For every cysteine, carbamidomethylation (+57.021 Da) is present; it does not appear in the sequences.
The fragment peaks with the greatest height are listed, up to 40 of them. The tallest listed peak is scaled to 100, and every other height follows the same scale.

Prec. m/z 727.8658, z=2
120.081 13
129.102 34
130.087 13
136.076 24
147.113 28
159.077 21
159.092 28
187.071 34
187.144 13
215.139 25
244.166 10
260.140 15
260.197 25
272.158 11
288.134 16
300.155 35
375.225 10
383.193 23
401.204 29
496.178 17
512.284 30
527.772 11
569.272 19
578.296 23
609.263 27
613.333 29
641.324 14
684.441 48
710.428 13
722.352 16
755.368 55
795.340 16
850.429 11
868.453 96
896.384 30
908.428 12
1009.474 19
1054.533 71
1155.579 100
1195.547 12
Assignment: DAITWLNEHDIK, almost certain
Mods: none
Theoretical neutral mass: 1453.7201 Da
Precursor mass error: -2.1 ppm
Intensity explained: 75%
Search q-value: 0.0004
Measured neutral mass: 1453.717 Da
Peak labels:
1155.579,y9
868.453,y7
1054.533,y8
755.368,y6
300.155,b3
187.071,b2
129.102,y1-H2O
512.284,y4
401.204,b4
159.092,immonium W
147.113,y1
215.139,int. IT
260.197,y2
578.296,y9(2+)
383.193,b4-H2O
159.077,a2
569.272,b5-H2O
496.178,int. NEHD
288.134,int. TW
260.140,int. TW-CO
641.324,y5
130.087,y1-NH3
187.144,int. IT-CO
1195.547,b10
272.158,a3
527.772,y8(2+)
375.225,y3

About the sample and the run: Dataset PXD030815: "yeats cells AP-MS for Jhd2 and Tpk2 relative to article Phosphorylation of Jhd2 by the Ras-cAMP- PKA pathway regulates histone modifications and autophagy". The biological material was derived from Saccharomyces cerevisiae. Experimental condition: material: affinity-purified protein complexes from cell lysate; medium: YPD rich medium; time: grown to OD600 1.0; extract: anti-FLAG or IgG bead affinity purification, on-bead trypsin digest. Digestion: trypsin. For these measurements the instrument was Q Exactive HF and fragmentation was done by HCD.